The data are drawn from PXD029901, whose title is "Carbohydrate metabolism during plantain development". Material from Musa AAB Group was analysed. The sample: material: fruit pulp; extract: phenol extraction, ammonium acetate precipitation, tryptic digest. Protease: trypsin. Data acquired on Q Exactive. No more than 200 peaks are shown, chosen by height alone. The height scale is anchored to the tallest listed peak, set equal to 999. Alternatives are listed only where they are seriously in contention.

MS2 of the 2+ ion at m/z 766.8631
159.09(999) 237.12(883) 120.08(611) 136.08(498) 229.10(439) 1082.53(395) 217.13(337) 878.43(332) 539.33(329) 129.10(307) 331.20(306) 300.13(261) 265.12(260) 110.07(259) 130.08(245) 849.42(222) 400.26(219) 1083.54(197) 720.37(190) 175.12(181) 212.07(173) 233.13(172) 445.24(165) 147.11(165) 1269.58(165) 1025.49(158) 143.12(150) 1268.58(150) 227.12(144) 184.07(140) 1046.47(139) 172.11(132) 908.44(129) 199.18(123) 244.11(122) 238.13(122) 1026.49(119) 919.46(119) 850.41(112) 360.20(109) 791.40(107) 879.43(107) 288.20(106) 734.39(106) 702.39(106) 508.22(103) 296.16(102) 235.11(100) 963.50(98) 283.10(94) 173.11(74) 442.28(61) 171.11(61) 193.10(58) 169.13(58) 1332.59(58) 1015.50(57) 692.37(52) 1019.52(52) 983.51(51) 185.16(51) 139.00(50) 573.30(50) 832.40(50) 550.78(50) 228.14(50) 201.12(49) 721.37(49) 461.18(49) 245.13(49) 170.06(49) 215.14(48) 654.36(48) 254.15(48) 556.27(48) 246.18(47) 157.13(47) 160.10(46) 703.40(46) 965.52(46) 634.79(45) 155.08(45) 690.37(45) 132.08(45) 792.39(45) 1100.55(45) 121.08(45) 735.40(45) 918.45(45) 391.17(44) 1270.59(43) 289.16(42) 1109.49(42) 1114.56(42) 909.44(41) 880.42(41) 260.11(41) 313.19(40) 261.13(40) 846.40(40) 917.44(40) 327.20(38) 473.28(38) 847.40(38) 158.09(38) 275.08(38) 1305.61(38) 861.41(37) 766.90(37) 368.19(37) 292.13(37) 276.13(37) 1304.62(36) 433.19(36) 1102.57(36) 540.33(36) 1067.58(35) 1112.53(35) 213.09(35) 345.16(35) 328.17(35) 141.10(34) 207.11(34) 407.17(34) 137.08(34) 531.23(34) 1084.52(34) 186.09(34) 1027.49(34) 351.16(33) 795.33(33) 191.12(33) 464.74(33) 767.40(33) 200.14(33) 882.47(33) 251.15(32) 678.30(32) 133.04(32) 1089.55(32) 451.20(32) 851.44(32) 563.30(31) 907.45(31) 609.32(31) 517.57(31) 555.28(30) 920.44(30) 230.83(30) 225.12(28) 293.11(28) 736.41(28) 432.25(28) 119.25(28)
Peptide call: TYWGFSAFQNPSK
Match confidence: firm, 99%
Other possibilities: none close
Mods: none; Elemental formula: C73H97N17O20; Mass error: +1.3 ppm; Matched intensity: 45%; Bonds covered: 10 of 12; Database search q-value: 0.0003; Residues whose order the peaks leave open: T1-Y2, P11-S12
Marked peaks:
- imm F, 120.08
- imm F M+1, 121.08
- y1-H2O, 129.10
- imm Y, 136.08
- imm Y M+1, 137.08
- y1, 147.11
- imm W, 159.09
- imm W M+1, 160.10
- internal-FS-CO, 207.11
- internal-FS, 235.11
- a2, 237.12
- a2 M+1, 238.13
- internal-WG, 244.11
- b2, 265.12
- internal-FQ, 276.13
- internal-GFS, 292.13
- y3-H2O, 313.19
- y3, 331.20
- internal-WGF, 391.17
- internal-YWG, 407.17
- b3-H2O, 433.19
- y4, 445.24
- b3, 451.20
- b4, 508.22
- y5-H2O, 555.28
- y5-NH3, 556.27
- y5, 573.30
- y6, 720.37
- y6 M+1, 721.37
- y7, 791.40
- y8-NH3, 861.41
- y8, 878.43
- y8 M+1, 879.43
- y9, 1025.49
- y9 M+1, 1026.49
- y9 M+2, 1027.49
- y10, 1082.53
- y10 M+1, 1083.54